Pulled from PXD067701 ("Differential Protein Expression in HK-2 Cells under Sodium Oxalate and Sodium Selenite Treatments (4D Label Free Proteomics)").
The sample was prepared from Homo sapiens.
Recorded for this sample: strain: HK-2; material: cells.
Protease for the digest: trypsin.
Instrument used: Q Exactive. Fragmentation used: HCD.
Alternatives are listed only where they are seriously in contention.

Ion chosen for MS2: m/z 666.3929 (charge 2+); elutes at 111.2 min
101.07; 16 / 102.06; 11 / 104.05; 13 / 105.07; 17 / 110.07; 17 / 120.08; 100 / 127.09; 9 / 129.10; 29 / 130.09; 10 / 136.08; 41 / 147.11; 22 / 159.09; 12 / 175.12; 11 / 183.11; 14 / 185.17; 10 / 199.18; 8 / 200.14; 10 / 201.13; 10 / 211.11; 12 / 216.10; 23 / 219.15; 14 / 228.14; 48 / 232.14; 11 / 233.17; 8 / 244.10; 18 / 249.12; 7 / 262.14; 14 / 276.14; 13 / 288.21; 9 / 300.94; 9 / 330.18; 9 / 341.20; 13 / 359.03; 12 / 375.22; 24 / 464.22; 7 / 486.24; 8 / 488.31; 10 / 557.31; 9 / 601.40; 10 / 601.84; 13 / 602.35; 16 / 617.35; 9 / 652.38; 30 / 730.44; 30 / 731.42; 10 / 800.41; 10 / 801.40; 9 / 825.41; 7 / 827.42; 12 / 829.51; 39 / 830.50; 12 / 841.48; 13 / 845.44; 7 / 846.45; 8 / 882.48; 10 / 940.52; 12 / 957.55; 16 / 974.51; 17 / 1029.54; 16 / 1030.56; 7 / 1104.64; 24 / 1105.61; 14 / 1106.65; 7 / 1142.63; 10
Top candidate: LNFQVELLLDK
P(correct): 99%
Competing matches: none found
Modifications: none
Molecular formula: C62H102N14O18
Precursor mass error: +16.2 ppm
Share of listed intensity explained: 45%
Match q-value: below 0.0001
Source protein: Integrin alpha-V (ITGAV, P06756)
Location: 521-531
Organism: Homo sapiens
Neutral mass: 1330.771 Da
Ions assigned:
immonium Q	101.07
immonium E	102.06
immonium F	120.08
y1-H2O	129.10
y1-NH3	130.09
y1	147.11
a2	200.14
b2-NH3	211.11
b2	228.14
y2	262.14
y3	375.22
b4-NH3	486.24
y4	488.31
y5	601.40
y6	730.44
b7-NH3	827.42
y7	829.51
b8-NH3	940.52
b8	957.55
y9	1104.64